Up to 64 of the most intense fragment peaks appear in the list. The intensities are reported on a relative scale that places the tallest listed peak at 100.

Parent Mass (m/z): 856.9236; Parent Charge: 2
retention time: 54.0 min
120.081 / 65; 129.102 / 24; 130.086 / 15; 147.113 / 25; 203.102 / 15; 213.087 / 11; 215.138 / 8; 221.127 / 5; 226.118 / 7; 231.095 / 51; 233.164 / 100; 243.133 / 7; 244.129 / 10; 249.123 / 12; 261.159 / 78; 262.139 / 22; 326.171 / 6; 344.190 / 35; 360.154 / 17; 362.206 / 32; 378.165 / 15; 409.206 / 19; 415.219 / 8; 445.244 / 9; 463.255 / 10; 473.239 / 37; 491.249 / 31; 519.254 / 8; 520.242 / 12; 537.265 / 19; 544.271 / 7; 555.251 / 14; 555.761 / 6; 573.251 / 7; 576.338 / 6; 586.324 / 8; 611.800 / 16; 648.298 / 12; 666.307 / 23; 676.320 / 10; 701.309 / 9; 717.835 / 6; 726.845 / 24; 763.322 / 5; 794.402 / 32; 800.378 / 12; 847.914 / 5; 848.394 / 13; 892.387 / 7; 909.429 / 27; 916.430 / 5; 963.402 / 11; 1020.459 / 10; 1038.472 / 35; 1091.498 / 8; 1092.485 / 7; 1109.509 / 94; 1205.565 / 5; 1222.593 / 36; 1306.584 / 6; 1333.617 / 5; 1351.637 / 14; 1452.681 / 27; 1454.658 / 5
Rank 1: LFTEIAEDKEQFDK, 0.99
PTMs: none | Calculated mass: 1711.8305 Da | Error: +1.3 ppm | Explained intensity: 87% | Bond coverage: 13 of 13 | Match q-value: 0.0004 | Observed mass: 1711.833 Da | Peptide ends: one end was not made by the enzyme | Residues whose order the peaks leave open: none
Explained peaks:
120.081 / 65 <F immonium>; 129.102 / 24 <y1-18>; 130.086 / 15 <y1-17>; 147.113 / 25 <y1>; 203.102 / 15 <internal TE-28>; 213.087 / 11 <internal TE-18>; 215.138 / 8 <internal EI-28>; 221.127 / 5 <internal FT-28>; 226.118 / 7 <?>; 231.095 / 51 <internal TE>; 233.164 / 100 <a2>; 243.133 / 7 <internal EI>; 244.129 / 10 <y2-18>; 249.123 / 12 <internal FT>; 261.159 / 78 <b2>; 262.139 / 22 <y2>; 326.171 / 6 <?>; 344.190 / 35 <?>; 360.154 / 17 <internal FTE-18>; 362.206 / 32 <b3>; 378.165 / 15 <internal FTE>; 409.206 / 19 <y3>; 415.219 / 8 <internal TEIA>; 445.244 / 9 <?>; 463.255 / 10 <a4>; 473.239 / 37 <b4-18>; 491.249 / 31 <b4>; 519.254 / 8 <y4-18>; 520.242 / 12 <y4-17>; 537.265 / 19 <y4>; 544.271 / 7 <?>; 555.251 / 14 <?>; 555.761 / 6 <?>; 573.251 / 7 <?>; 576.338 / 6 <?>; 586.324 / 8 <b5-18>; 611.800 / 16 <y10^2>; 648.298 / 12 <y5-18>; 666.307 / 23 <y5>; 676.320 / 10 <y11^2>; 701.309 / 9 <?>; 717.835 / 6 <b12-17^2>; 726.845 / 24 <y12^2>; 763.322 / 5 <?>; 794.402 / 32 <y6>; 800.378 / 12 <y13^2>; 847.914 / 5 <precursor-18^2>; 848.394 / 13 <?>; 892.387 / 7 <?>; 909.429 / 27 <y7>; 916.430 / 5 <?>; 963.402 / 11 <?>; 1020.459 / 10 <y8-18>; 1038.472 / 35 <y8>; 1091.498 / 8 <y9-18>; 1092.485 / 7 <y9-17>; 1109.509 / 94 <y9>; 1205.565 / 5 <y10-17>; 1222.593 / 36 <y10>; 1306.584 / 6 <?>; 1333.617 / 5 <y11-18>; 1351.637 / 14 <y11>; 1452.681 / 27 <y12>; 1454.658 / 5 <?>

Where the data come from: Digestion of the proteins employed trypsin. Fragmentation by HCD; spectra measured on Q Exactive.